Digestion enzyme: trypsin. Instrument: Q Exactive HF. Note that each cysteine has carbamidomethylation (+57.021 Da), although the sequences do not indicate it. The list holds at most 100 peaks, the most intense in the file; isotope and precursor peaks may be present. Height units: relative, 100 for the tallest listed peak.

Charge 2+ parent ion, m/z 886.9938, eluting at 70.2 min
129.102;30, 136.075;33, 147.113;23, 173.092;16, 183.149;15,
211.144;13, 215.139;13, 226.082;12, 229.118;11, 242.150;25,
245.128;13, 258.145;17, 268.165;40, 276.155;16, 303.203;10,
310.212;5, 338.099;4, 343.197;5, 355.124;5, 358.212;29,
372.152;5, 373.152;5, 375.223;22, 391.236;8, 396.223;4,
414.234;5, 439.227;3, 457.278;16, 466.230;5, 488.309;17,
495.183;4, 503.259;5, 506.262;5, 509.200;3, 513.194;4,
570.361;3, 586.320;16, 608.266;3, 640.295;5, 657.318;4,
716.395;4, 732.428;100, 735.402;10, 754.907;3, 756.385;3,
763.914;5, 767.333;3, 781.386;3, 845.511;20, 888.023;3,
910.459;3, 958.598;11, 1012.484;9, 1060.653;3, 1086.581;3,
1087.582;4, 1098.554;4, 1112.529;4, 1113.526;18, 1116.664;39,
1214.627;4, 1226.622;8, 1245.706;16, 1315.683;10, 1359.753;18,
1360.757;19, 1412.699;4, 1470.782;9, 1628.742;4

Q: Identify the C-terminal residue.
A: The residue is lysine (K).

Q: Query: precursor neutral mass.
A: By the relation M = (m/z − 1.00728) × 2, M is 1771.973 Da.

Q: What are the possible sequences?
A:
1. ATIQNEGTLIPFLVEK	99%

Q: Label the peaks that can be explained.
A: 732.428 [y6], 268.165 [b3-H2O], 1116.664 [y10], 129.102 [y1-H2O], 358.212 [int IPF], 242.150 [int IQ], 147.113 [y1], 375.223 [y3], 845.511 [y7], 1360.757 [y12 iso1], 1359.753 [y12], 258.145 [y2-H2O], 488.309 [y4], 457.278 [int PFLV], 276.155 [y2], 586.320 [int PFLVE], 1245.706 [y11], 173.092 [b2], 183.149 [int IP-CO], 245.128 [int PF], 215.139 [int TI], 211.144 [int IP], 958.598 [y8], 229.118 [int VE], 735.402 [y13-H2O++], 1470.782 [y13-NH3], 343.197 [int TIQ], 414.234 [b4], 372.152 [int QNE], 640.295 [b6-NH3], 396.223 [b4-H2O], 657.318 [b6], 910.459 [b9-H2O]